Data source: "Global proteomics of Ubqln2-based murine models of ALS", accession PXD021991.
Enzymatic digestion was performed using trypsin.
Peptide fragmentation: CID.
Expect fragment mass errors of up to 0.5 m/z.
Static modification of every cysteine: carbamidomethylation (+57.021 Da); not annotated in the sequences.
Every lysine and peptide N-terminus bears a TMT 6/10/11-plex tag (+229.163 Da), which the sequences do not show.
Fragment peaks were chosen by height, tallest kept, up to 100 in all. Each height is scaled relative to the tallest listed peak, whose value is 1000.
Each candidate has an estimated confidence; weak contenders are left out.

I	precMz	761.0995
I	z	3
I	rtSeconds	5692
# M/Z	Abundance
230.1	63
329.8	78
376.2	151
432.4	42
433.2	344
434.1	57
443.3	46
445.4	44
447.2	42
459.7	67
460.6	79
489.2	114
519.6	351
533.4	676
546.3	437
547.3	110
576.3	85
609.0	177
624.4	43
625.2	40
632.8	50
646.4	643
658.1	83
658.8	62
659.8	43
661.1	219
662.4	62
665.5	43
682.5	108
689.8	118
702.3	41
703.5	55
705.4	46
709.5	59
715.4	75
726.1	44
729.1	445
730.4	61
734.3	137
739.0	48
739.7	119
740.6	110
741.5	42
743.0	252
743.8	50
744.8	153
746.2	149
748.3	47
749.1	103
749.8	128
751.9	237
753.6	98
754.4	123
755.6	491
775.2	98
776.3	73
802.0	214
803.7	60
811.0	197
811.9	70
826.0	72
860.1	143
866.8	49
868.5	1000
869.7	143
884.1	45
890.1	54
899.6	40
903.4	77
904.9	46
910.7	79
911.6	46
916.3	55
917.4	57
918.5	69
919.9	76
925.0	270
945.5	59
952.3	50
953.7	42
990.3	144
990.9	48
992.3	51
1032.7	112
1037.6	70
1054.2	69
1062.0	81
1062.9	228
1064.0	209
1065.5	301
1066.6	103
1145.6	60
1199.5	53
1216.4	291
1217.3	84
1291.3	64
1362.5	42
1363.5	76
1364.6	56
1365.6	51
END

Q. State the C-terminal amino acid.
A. Lysine, i.e. K.

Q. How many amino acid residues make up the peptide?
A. 14 residues in total.

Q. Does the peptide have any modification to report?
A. No modifications to list.

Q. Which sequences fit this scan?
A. AKPYFPESQNDIGK
Probability: 99%

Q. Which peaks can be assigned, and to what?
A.
y(1): 376.2
y(2): 433.2
y(3): 546.3
y(5): 775.2
y(6): 903.4
y(7): 990.3
y(9): 1216.4
y(9)++: 609.0
y(10): 1363.5
y(10)++: 682.5
y(13)++: 990.9
b(2): 658.1
b(4): 918.5
b(5): 1065.5
b(5)++: 533.4
b(7)++: 646.4
b(8)++: 689.8
b(9)++: 754.4
b(10)++: 811.0
b(11)++: 868.5
b(12)++: 925.0
b(6)-NH3: 1145.6
b(9)-H2O++: 744.8
b(10)-H2O++: 802.0
y(4) or y(13)+++: 661.1
y(2) M+1: 434.1
y(3) M+1: 547.3
b(5) M+1: 1066.6
y(9) M+1: 1217.3
y(10) M+1: 1364.6

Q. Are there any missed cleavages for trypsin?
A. Count: 0.